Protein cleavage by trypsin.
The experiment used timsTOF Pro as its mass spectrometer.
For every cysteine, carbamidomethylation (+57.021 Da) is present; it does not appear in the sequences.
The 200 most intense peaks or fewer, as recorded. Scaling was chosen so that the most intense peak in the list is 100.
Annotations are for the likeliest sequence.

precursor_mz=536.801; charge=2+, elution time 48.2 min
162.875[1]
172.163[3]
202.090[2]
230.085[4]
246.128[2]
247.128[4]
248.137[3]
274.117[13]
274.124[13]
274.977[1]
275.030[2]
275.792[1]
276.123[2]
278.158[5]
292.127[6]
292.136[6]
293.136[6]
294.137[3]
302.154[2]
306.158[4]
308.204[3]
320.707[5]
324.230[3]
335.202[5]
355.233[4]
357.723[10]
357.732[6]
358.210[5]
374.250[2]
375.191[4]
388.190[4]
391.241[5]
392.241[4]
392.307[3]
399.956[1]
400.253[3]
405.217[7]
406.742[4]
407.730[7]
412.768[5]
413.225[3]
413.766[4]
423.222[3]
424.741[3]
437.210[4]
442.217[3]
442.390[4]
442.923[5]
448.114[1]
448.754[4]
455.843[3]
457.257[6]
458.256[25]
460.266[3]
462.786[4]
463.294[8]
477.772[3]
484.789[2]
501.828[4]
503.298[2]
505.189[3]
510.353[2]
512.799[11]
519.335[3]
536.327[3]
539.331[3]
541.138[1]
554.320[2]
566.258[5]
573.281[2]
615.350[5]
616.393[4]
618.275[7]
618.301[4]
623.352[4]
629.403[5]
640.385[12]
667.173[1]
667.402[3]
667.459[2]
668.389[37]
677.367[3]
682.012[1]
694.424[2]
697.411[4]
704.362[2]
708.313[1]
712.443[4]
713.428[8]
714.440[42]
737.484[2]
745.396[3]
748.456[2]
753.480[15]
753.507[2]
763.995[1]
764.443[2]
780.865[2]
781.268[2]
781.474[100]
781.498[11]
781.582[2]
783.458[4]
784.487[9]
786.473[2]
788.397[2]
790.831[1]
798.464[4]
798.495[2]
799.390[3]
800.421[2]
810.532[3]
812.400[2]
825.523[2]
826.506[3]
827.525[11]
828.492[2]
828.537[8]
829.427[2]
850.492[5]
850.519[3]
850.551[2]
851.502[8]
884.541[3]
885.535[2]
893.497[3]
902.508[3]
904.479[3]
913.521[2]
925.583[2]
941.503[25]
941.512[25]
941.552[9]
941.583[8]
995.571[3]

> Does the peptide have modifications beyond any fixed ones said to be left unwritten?
No, none.

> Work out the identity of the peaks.
y2 (292.136); y3 (405.217); y5 (615.350); y7 (884.541); y8 (941.552); b3 (302.154); b4 (458.256); b5 2+ (278.158); b6 (668.389); b7 (781.474); b7 2+ (391.241); b8 (941.503); y2-H2O (274.124); b7-NH3 (764.443); a7 (753.480); internal PIL (324.230)

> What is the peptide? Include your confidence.
  MGLRPILCI (confidence 0.99)

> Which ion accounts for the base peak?
Peak at m/z 781.474, assigned b7: the first 7 residues (MGLRPIL), charge 1+.

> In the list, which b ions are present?
b3, b4, b5, b6, b7 and b8.

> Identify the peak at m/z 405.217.
m/z 405.217 = y3; the last 3 residues (LCI), charge 1+.